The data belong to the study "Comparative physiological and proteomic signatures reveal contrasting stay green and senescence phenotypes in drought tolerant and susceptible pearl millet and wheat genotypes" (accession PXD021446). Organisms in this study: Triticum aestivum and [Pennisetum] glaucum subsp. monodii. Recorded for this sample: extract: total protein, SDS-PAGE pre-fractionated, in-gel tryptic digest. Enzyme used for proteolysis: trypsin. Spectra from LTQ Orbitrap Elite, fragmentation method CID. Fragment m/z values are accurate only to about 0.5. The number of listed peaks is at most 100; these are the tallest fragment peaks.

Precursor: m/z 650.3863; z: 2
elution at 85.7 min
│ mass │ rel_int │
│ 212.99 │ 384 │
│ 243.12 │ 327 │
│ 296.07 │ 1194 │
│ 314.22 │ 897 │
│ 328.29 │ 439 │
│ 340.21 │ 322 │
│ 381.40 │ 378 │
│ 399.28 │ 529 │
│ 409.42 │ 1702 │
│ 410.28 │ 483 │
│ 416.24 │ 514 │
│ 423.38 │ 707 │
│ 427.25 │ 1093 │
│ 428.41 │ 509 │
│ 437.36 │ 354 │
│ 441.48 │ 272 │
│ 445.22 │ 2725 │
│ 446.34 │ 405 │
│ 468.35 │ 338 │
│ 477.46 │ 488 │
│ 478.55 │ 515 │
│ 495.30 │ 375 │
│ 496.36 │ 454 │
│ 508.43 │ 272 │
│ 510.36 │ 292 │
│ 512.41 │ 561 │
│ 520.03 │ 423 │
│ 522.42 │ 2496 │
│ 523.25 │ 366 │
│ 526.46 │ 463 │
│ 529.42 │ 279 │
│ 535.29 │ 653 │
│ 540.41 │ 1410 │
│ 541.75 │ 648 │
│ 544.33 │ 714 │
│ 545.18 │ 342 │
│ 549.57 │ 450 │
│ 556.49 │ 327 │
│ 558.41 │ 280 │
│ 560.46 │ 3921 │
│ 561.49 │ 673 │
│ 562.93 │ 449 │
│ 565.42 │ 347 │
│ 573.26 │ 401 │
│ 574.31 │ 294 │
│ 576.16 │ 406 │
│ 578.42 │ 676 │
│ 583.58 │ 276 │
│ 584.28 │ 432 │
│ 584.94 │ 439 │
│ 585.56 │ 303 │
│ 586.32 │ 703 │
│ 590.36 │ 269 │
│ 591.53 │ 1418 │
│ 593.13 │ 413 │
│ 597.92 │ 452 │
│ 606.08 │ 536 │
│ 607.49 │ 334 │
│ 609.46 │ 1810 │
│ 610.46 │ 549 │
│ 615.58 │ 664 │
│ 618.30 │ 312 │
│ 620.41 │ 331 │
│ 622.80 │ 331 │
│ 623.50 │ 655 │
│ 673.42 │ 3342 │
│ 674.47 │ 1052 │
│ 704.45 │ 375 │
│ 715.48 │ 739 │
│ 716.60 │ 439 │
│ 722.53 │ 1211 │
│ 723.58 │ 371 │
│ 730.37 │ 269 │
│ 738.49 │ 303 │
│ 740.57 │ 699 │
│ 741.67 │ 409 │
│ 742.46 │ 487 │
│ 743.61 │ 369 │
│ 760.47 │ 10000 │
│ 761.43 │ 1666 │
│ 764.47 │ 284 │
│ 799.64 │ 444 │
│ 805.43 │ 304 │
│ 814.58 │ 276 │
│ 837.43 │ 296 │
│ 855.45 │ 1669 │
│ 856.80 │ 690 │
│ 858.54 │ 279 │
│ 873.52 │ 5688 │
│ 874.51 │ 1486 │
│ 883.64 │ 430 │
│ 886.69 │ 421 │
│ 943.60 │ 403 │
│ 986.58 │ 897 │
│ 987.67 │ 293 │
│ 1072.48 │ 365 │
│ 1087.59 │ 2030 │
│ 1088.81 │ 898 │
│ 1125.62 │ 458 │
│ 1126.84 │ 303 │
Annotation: 445.22 [y5], 560.46 [y6], 673.42 [y7], 760.47 [y8], 873.52 [y9], 986.58 [y10], 1087.59 [y11], 314.22 [b3], 540.41 [b5], 740.57 [b7], 1125.62 [b12], 742.46 [y8-18], 296.07 [b3-18], 409.42 [b4-18], 522.42 [b5-18], 609.46 [b6-18], 722.53 [b7-18], 399.28 [a4], 512.41 [a5], 427.25 [b4 or y5-18], 855.45 [b8 or y9-18], 410.28 [b4-18+i], 446.34 [y5+i], 523.25 [b5-18+i], 561.49 [y6+i], 610.46 [b6-18+i], 674.47 [y7+i], 723.58 [b7-18+i], 741.67 [b7+i], 761.43 [y8+i], 874.51 [y9+i], 987.67 [y10+i]
Best candidate: VITILSIDGGGVR (confidence 90%)
Monoisotopic mass: 1298.7558 Da
Precursor error: +1.7 ppm
Observed mass: 1298.758 Da